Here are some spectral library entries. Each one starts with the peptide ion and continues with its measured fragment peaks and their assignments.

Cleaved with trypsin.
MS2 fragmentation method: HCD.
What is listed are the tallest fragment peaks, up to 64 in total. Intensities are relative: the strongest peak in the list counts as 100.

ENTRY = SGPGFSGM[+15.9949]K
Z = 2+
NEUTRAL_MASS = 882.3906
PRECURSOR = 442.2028
ProductMz;RA;label
100.076;7.2;
104.053;21.2;imm. M
106.049;7.2;
110.071;83.8;
117.066;19.7;a2
120.081;20.0;imm. F
127.087;26.3;
129.102;92.1;y1-H2O
130.086;55.9;y1-NH3
136.076;22.2;
143.118;22.3;
145.061;16.8;b2
145.097;11.5;
147.113;74.1;y1
152.082;8.8;
155.082;30.3;
166.061;24.5;
167.093;13.9;
173.093;8.6;
175.119;8.5;
179.092;6.9;
195.088;12.5;
197.103;25.6;
208.072;19.8;
218.150;19.2;
225.098;71.5;
227.273;7.3;
235.120;14.1;
237.135;7.8;
258.145;12.9;
277.118;19.9;y2-NH3
324.129;8.0;
338.177;53.7;y7-CH4SO 2+
343.234;21.3;
351.169;10.5;y3
370.176;100.0;y7 2+
372.167;12.5;
374.203;22.8;y4-CH4SO
381.213;12.8;
392.191;26.5;
398.197;24.7;
398.689;9.9;y8 2+
438.202;23.8;y4
440.182;7.8;
452.261;6.4;
474.267;7.4;
483.275;6.2;
501.209;14.5;
502.212;18.1;
521.272;19.5;y5-CH4SO
547.252;7.0;
577.346;9.6;
578.294;60.4;y6-CH4SO
579.351;8.9;
585.271;17.1;y5
599.278;9.2;
642.291;65.1;y6
646.316;29.2;
657.324;12.0;
658.327;38.5;
665.274;7.2;
675.347;19.3;y7-CH4SO
712.360;6.4;
739.345;12.8;y7
Certainty: 99%